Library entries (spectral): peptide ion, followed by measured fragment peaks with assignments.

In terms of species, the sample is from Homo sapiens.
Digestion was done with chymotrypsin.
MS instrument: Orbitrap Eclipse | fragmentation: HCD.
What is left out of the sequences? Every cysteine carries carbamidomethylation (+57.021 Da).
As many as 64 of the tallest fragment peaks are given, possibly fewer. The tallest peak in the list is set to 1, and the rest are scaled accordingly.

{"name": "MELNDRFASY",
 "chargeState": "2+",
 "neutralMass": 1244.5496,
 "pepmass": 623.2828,
 "ions": {"120.080": [0.17, "Imm-F"], "129.102": 0.23, "132.102": 0.07, "136.075": [0.37, "Imm-Y"], "157.133": 0.07, "159.077": [0.08, "internal AS"], "159.091": 0.06, "165.054": 0.10, "166.086": 0.07, "171.112": 0.06, "173.128": 0.08, "181.553": 0.07, "181.570": 0.12, "182.081": [0.37, "y1"], "186.123": 0.08, "188.071": 0.61, "199.107": 0.07, "199.180": 0.07, "201.123": 0.14, "205.097": 0.18, "215.138": 0.06, "227.176": 0.07, "228.134": [0.07, "internal LN"], "229.156": 0.09, "233.095": [0.51, "a2"], "233.165": 0.13, "261.090": [0.49, "b2"], "261.159": 0.11, "263.139": 0.50, "269.113": [0.25, "y2"], "296.197": 0.18, "299.211": 0.06, "426.244": 0.06, "467.305": 0.06, "492.252": 0.07, "526.297": 0.06, "594.764": 0.09, "643.318": [0.20, "y5"], "646.344": 0.07, "684.812": 0.12, "693.820": 0.07, "717.368": 0.10, "758.353": [0.14, "y6"], "791.402": 0.06, "804.405": 0.10, "822.408": 0.06, "872.391": [0.51, "y7"], "878.422": 0.08, "890.480": 0.07, "944.418": 0.05, "949.456": [0.18, "a8"], "962.432": 0.17, "963.420": 0.07, "968.465": 0.08, "977.452": [0.21, "b8"], "983.544": 0.11, "985.475": [1.00, "y8"], "1003.549": 0.06, "1014.510": 0.06, "1064.503": 0.07, "1096.510": [0.13, "y9-H2O"], "1114.518": [0.30, "y9"], "1188.505": 0.08, "1189.527": 0.06}}
Confidence: 99%